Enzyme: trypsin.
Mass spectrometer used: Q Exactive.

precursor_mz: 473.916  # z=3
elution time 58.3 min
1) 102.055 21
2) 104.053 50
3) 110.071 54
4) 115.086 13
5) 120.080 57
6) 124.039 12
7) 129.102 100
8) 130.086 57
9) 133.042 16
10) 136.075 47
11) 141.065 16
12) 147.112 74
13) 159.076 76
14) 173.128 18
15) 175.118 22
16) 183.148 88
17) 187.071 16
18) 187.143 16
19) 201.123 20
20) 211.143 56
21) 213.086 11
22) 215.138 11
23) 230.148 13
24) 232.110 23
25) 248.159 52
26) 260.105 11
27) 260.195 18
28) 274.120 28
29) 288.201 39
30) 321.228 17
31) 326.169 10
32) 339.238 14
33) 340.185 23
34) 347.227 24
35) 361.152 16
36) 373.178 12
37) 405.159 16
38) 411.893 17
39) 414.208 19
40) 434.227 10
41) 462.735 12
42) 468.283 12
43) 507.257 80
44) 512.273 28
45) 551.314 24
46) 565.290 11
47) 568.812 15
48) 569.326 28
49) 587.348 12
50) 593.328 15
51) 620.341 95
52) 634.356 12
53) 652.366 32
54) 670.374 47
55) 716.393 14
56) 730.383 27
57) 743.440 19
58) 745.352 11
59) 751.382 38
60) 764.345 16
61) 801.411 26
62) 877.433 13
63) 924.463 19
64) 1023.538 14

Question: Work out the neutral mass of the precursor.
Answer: 1418.726 Da [(m/z − 1.00728) × 3].

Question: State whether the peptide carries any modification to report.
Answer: Modifications to report: none.

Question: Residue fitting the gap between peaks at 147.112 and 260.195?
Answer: Gap: 113.083 | Match: leucine or isoleucine (L/I) | Residue mass: 113.084

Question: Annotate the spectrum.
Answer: 110.071 [imm H] | 120.080 [imm F] | 129.102 [y1-H2O] | 130.086 [y1-NH3] | 147.112 [y1] | 159.076 [a2] | 187.071 [b2] | 260.195 [y2] | 411.893 [y11+++] | 414.208 [b8++] | 434.227 [y7++] | 462.735 [y8++] | 512.273 [y9++] | 568.812 [y10++] | 593.328 [y5] | 730.383 [y6] | 924.463 [y8] | 1023.538 [y9]

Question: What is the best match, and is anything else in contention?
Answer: DAPIVGHHDAFLK
Assignment confidence: 99%